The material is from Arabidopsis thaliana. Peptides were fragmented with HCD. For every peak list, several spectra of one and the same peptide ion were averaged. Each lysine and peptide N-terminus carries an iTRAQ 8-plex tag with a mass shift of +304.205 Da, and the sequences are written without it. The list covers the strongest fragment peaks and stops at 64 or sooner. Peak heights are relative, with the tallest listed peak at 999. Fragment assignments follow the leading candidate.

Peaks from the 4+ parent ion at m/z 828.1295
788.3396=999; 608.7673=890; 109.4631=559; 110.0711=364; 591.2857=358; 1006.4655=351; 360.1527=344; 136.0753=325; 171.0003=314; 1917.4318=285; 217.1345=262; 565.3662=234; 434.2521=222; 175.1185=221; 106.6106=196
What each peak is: 175.1185 y1 +R, 591.2857 y6, 1006.4655 y11, 434.2521 b1 +E, 608.7673 b11 2+, 788.3396 b14 2+ +PFD, 360.1527 int(DPF), 110.0711 Imm-H
Leading candidate: EGMGGGGGGHDPFDIFSSFFGGGPFGGNTSR
Confidence: 60%
Competing matches: other (confidence 40%)